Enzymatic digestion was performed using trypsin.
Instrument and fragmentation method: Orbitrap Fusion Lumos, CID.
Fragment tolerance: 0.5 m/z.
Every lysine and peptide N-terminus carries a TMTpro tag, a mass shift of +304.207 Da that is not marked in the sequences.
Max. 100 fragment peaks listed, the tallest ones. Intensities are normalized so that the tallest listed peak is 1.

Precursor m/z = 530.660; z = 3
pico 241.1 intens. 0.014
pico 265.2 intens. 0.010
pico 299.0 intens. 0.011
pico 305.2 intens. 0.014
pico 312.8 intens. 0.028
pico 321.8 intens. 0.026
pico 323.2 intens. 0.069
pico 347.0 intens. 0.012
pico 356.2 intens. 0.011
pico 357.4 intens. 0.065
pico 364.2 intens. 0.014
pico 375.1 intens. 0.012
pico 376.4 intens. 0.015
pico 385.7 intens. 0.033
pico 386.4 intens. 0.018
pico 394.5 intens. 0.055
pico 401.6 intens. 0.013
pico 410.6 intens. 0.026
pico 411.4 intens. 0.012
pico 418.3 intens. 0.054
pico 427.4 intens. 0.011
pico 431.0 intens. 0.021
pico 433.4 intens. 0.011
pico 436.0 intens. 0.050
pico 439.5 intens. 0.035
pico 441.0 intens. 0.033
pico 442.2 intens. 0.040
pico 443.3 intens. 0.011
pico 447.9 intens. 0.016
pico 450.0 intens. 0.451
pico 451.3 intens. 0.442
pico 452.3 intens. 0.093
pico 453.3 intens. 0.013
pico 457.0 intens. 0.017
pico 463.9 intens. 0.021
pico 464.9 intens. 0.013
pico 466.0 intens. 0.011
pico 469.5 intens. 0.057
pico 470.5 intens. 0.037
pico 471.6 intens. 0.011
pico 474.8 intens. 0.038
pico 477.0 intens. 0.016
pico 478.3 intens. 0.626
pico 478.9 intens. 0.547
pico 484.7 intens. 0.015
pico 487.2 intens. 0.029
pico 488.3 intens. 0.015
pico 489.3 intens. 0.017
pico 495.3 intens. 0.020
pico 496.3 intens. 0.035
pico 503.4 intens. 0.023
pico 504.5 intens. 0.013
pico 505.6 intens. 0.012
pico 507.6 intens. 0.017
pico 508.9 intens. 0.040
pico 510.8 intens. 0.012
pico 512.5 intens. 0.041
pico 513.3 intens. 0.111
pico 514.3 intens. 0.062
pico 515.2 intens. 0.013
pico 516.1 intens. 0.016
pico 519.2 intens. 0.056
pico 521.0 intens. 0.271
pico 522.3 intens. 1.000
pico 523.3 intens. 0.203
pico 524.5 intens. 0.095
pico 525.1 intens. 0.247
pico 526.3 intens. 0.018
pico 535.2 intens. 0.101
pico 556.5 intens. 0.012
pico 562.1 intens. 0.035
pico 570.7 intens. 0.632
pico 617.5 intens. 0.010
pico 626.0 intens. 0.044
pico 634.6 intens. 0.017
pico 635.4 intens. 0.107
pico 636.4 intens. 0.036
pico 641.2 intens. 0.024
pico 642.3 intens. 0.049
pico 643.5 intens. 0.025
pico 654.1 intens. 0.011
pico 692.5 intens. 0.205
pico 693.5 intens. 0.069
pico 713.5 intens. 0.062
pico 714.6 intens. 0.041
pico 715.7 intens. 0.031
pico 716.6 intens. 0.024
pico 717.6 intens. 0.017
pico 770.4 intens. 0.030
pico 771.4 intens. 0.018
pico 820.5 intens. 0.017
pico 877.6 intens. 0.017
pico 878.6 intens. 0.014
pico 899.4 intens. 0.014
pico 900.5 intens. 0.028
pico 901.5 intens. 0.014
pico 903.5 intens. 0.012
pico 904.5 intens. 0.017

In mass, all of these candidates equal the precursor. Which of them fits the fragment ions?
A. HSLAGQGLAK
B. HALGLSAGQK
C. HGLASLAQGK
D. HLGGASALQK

A (HSLAGQGLAK). Matches (b and y ions) = 22 for A, 7 for B, 10 for C and 7 for D.

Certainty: 0.99
Marked peaks:
442.2: b1
443.3: b1 M+1
450.0: b6^2+
451.3: y1
452.3: y1 M+1
474.8: y7^2+
478.3: b7^2+
522.3: y2
523.3: y2 M+1
535.2: b8^2+
570.7: b9^2+
635.4: y3
636.4: y3 M+1
642.3: b3
643.5: b3 M+1
692.5: y4
693.5: y4 M+1
713.5: b4
770.4: b5
771.4: b5 M+1